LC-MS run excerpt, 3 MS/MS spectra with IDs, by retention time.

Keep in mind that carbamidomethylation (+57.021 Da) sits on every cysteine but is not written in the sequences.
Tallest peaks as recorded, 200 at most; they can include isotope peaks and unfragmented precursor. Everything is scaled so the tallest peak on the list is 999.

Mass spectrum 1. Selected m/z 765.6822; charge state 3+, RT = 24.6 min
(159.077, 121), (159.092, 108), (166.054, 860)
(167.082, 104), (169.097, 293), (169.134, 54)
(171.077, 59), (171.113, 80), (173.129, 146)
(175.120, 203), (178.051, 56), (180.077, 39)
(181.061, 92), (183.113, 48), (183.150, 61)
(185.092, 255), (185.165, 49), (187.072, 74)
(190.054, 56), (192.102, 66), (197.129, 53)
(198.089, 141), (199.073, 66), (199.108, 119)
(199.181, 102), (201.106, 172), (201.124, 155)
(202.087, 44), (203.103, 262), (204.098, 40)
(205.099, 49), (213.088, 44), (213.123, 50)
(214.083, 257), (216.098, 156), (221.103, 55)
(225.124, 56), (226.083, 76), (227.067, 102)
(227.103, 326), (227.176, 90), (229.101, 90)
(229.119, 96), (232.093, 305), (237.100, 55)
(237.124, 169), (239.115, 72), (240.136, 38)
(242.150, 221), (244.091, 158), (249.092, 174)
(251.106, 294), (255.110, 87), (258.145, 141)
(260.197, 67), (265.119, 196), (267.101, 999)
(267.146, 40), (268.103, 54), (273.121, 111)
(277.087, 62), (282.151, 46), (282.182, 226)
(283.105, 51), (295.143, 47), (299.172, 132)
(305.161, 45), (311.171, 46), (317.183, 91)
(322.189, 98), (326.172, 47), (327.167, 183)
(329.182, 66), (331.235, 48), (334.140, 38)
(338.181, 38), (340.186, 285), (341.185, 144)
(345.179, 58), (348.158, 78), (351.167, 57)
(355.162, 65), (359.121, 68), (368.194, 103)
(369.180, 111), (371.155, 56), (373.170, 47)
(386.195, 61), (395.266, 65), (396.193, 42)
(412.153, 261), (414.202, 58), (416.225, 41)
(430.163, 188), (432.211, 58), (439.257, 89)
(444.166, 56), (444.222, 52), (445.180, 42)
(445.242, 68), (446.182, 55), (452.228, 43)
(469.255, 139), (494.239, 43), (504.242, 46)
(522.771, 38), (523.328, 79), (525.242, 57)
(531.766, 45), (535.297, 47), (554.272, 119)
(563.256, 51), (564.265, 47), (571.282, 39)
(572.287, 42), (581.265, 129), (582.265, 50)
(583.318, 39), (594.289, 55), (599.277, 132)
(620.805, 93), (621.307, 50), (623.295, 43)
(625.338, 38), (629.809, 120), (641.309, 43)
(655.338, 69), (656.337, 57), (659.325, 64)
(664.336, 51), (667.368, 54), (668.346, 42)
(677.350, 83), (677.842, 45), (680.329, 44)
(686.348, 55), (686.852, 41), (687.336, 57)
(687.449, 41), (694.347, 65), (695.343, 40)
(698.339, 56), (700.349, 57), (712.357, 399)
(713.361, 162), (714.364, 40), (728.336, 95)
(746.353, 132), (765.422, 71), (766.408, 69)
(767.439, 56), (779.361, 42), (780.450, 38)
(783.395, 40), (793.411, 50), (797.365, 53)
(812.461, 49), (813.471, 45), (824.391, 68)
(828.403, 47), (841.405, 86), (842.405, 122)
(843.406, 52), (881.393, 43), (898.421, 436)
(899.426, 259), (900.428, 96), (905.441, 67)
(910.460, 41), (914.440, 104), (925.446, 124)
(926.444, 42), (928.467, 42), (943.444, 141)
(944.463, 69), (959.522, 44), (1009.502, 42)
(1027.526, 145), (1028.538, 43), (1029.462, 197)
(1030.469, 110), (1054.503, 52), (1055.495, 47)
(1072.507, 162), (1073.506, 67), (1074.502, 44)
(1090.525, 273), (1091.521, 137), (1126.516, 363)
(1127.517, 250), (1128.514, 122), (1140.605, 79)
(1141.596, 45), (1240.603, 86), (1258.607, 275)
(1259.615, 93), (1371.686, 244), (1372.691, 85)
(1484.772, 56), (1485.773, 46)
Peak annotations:
159.092,W immonium
175.120,y1
201.124,a2
229.119,b2
258.145,a3
305.161,y2-17
322.189,y2
345.179,a4
355.162,b4-18
373.170,b4
452.228,y3-17
469.255,y3
581.265,b6-18
582.265,b6-18 M+1
599.277,b6
655.338,y4
656.337,y4 M+1
694.347,b7-18
712.357,b7
713.361,b7 M+1
714.364,b7 M+2
793.411,b8-18
824.391,y6-17
841.405,y6
881.393,y7-17
898.421,y7
899.426,y7 M+1
900.428,y7 M+2
1029.462,y8
1030.469,y8 M+1
1054.503,b10
1126.516,y9
1127.517,y9 M+1
1128.514,y9 M+2
Candidate sequences:
1) LDGSPELVNEDPMGEGWFFR: 99%
Mass error: -2.9 ppm; Neutral mass: 2294.025 Da

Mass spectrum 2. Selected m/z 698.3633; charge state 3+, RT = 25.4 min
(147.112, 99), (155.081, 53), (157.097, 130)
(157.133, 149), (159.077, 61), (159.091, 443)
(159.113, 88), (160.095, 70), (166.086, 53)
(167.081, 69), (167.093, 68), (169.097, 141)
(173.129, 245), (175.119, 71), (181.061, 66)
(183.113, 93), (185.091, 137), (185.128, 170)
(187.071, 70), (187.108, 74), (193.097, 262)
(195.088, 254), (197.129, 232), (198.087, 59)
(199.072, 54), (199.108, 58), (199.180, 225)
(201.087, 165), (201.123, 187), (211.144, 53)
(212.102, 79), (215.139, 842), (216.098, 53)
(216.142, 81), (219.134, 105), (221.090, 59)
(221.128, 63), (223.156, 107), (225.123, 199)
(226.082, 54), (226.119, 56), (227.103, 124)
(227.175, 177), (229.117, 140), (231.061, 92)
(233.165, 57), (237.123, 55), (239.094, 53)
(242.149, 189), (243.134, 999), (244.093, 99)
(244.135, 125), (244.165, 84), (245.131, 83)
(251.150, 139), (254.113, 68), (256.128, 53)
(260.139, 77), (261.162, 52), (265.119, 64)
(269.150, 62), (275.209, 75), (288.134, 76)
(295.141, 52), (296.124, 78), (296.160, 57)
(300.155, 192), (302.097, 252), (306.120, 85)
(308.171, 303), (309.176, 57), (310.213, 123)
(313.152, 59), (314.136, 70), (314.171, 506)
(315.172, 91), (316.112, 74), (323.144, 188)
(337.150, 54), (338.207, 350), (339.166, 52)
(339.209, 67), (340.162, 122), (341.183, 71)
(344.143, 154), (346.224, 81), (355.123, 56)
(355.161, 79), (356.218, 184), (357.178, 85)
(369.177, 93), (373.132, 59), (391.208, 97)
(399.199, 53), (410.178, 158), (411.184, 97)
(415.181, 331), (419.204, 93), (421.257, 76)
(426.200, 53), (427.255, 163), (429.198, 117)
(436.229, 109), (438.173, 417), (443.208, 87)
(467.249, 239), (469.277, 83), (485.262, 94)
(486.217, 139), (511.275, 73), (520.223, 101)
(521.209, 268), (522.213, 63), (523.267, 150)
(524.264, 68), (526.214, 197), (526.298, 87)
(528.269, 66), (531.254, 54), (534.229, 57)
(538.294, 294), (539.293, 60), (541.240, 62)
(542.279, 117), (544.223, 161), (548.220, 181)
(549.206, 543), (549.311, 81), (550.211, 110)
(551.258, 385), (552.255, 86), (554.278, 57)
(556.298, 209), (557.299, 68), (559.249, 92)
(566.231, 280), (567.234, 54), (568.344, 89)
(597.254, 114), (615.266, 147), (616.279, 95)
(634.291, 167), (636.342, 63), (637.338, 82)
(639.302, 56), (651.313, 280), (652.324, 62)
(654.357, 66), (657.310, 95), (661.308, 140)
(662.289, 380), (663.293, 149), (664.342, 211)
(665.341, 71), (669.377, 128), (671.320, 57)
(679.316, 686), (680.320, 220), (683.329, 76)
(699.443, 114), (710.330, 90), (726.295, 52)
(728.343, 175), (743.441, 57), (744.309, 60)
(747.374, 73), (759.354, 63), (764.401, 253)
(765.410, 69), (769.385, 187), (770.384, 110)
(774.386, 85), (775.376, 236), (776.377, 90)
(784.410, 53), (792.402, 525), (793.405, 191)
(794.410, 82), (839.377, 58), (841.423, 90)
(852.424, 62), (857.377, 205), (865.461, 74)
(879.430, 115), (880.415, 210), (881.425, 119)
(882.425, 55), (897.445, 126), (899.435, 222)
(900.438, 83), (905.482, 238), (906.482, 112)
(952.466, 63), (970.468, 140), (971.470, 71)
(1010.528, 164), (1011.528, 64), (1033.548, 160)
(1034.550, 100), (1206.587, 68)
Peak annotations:
201.123,y2-18
215.139,a2
216.142,a2 M+1
219.134,y2
225.123,b2-18
243.134,b2
244.135,b2 M+1
296.160,internal LEA-18
300.155,internal ALD
302.097,internal DDA
308.171,internal GHI
309.176,internal GHI M+1
314.171,internal LEA
315.172,internal LEA M+1
323.144,internal QGH
338.207,b3-18
339.209,b3-18 M+1
344.143,internal LDD
356.218,b3
357.178,internal IQD
415.181,internal ALDD
421.257,internal GHIL
427.255,internal LLEA
429.198,internal EALD
436.229,internal QGHI
438.173,internal DQGH
467.249,b4-18
469.277,y4
485.262,b4
526.298,y5
556.298,b5
557.299,b5 M+1
636.342,y6-18
654.357,y6
669.377,b6
769.385,y7
770.384,y7 M+1
784.410,b7
879.430,y8-18
880.415,y8-17
881.425,y8-17 M+1
882.425,y8-17 M+2
897.445,y8
899.435,b8
900.438,b8 M+1
952.466,b9-18
970.468,b9
971.470,b9 M+1
1010.528,y9
1011.528,y9 M+1
Candidate sequences:
1) ELLEALDDAIIQDQGHILS: 99%
Mass error: -0.4 ppm; Neutral mass: 2092.068 Da

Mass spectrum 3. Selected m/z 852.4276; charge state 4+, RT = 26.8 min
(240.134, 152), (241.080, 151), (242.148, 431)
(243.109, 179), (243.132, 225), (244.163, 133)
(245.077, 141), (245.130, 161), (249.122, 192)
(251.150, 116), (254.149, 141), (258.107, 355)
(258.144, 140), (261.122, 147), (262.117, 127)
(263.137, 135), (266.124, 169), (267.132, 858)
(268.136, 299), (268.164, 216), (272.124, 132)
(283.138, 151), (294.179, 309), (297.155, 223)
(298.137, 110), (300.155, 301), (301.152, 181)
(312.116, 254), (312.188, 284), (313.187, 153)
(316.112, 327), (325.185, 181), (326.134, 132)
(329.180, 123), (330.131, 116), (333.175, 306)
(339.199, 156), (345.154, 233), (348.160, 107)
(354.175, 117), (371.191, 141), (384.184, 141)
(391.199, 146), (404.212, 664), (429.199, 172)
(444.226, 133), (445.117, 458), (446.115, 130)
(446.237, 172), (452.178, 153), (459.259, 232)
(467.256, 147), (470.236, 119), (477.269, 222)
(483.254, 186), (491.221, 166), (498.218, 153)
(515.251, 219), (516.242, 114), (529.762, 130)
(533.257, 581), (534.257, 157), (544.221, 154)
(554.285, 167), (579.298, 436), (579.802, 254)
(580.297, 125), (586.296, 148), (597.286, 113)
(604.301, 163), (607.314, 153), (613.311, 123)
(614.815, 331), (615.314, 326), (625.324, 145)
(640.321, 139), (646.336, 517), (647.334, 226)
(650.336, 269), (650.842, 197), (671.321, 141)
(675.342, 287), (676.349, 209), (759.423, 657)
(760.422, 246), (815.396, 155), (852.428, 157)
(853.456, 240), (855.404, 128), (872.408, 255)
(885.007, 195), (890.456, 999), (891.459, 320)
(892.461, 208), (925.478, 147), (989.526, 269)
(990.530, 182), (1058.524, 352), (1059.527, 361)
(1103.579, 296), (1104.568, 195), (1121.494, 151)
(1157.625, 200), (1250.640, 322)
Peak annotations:
242.148,internal AVA
258.107,internal EAG
258.144,y2-18
267.132,y5(2+)
268.164,internal PAV
272.124,internal AAE
297.155,internal AGPA
301.152,internal SAAA
312.116,internal AEE-18
313.187,internal AVAA
325.185,internal GPAV
329.180,internal VSAA
330.131,internal AEE
333.175,y3
339.199,internal PAVA
371.191,internal VAAE
391.199,b4
404.212,y4
444.226,b5-18
515.251,b6-18
533.257,y5
534.257,y5 M+1
586.296,b7-18
604.301,b7
646.336,y6
647.334,y6 M+1
675.342,b8
676.349,b8 M+1
759.423,y7
760.422,y7 M+1
815.396,b10-18
852.428,precursor(4+)
872.408,b11-18
890.456,y8
891.459,y8 M+1
892.461,y8 M+2
989.526,y9
990.530,y9 M+1
1058.524,b13
1059.527,b13 M+1
1103.579,y10
1250.640,y11
Candidate sequences:
1) FGVSAAAASAGPAVAAVAAEEQTEFNVMLLEAGEK: 90%
Mass error: +1.5 ppm; Neutral mass: 3405.681 Da

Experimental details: Protein cleavage by trypsin. Measured on Q Exactive (HCD).